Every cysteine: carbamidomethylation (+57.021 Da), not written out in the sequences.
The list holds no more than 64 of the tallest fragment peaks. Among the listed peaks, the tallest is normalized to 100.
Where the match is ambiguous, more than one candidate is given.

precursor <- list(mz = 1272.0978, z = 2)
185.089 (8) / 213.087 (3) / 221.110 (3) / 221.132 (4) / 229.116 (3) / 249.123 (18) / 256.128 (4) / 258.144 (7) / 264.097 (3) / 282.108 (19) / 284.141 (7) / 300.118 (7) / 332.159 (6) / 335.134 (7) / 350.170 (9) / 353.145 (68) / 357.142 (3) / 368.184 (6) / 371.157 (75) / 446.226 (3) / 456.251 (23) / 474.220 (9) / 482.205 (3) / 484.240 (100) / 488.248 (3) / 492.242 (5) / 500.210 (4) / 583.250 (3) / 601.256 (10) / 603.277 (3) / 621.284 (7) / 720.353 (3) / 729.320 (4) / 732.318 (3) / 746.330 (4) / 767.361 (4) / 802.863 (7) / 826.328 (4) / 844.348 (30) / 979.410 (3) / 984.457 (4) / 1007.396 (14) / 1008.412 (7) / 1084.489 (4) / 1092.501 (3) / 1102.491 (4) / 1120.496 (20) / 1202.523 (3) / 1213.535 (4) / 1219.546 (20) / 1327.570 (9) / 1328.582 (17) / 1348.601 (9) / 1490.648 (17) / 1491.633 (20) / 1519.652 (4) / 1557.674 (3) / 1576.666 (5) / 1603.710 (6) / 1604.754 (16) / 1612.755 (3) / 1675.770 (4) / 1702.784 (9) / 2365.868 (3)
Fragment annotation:
221.110	y2 +TT
368.184	y3 +F
213.087	b2 +DP
300.118	b3 +S
371.157	b4 +A
484.240	b5 +I
767.361	b7 +PW
1084.489	b10 +SET
1327.570	b13 +GAD
1490.648	b14 +Y
1603.710	b15 +I
1702.784	b16 +V
350.170	y3-H2O
282.108	b3-H2O
353.145	b4-H2O
185.089	a2
229.116	internal VE
249.123	internal FT
256.128	internal PSA
258.144	internal TGV
284.141	internal PW
500.210	internal PWSE
601.256	internal PWSET
Possible sequences:
1. DPSAIPWSETGADYIVESTGVFTT, probability 99%
Calculated mass: 2542.1751 Da
Precursor mass error: +2.3 ppm
Bonds covered: 12 of 23
Protein match: Glyceraldehyde-3-phosphate dehydrogenase (GPD, Q8WZN0)
Residues: 80-103
Taxon: Sordaria macrospora
Order not fixed by the main ion series: D1-P2, P6-W7, S8-T10, G11-D13, E17-V21

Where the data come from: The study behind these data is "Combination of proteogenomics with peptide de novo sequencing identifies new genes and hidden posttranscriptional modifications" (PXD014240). Organism(s): Sordaria macrospora. Experimental condition: strain: R19027 (wild type); genotype: wild type; genome: PRJNA391581; material: mycelium; time: 7 days; medium: BMM liquid medium; method: trypsin digestion, pH 8. enzyme=trypsin.